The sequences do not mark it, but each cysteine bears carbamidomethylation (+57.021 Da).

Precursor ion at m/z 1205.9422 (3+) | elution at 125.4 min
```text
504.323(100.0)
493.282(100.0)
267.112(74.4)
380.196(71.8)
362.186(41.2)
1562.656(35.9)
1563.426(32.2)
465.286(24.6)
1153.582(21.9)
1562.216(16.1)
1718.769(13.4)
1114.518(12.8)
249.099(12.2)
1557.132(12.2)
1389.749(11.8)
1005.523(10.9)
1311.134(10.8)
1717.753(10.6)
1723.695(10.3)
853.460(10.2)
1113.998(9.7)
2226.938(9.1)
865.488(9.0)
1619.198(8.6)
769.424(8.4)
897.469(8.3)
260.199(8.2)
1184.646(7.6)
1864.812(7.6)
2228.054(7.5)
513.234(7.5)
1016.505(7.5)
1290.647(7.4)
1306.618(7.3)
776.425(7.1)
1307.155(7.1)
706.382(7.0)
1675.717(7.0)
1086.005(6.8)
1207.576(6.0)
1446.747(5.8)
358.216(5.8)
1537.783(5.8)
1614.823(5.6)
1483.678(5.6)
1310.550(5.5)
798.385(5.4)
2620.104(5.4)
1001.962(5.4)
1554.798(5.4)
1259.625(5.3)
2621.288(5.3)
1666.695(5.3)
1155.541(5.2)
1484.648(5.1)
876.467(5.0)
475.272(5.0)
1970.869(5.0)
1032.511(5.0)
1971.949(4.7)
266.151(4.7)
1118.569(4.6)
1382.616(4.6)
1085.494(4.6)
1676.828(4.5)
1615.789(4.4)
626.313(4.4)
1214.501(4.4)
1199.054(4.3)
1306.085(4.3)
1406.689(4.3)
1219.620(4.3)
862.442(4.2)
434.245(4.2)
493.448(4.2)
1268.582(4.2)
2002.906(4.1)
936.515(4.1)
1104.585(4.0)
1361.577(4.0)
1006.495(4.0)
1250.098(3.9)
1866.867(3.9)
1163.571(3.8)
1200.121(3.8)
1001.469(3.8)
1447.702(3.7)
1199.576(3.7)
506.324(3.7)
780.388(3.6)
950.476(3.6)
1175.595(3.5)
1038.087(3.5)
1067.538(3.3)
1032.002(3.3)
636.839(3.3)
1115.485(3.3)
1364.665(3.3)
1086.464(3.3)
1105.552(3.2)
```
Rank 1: HELLPSVNDITAVGPAHFYATNDHYFSDPFLK - almost certain
Modifications: none
Chemical formula: C168H239N41O49
Theoretical neutral mass: 3614.7470 Da
Explained intensity: 57%
Protein match: Serum paraoxonase/arylesterase 2 (PON2, Q15165)
Position in protein: 160-191
Species: Homo sapiens
Observed mass: 3614.805 Da
Order taken from the database: H1-E2, P5-V7, N8-I10, P15-A16, Y19-A20, S27-D28, P29-F30, L31-K32
Ions assigned:
ion	m/z
b2-H2O	249.10
y2	260.20
b2	267.11
b3-H2O	362.19
b3	380.20
b4-H2O	475.27
b4	493.28
y4	504.32
internal-PSVNDI	626.31
b12-H2O²⁺	636.84
y6	706.38
b7	776.43
y7	853.46
b17²⁺	876.47
y16²⁺	1001.47
y16²⁺ iso1	1001.96
y8	1016.51
y18²⁺	1085.49
y19²⁺	1114.00
b10	1118.57
y9	1153.58
y20²⁺	1163.57
y21²⁺	1199.05
b11	1219.62
y10	1268.58
b12	1290.65
y11	1382.62
b13	1389.75
b14	1446.75
y12	1483.68
y28²⁺	1562.22
b16	1614.82
y14	1717.75
y14 iso1	1718.77

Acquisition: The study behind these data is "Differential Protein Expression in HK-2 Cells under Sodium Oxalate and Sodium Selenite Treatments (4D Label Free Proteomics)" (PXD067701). The origin of the sample is Homo sapiens. The proteins were cleaved with trypsin. The spectra come from Q Exactive, and fragmentation was by HCD.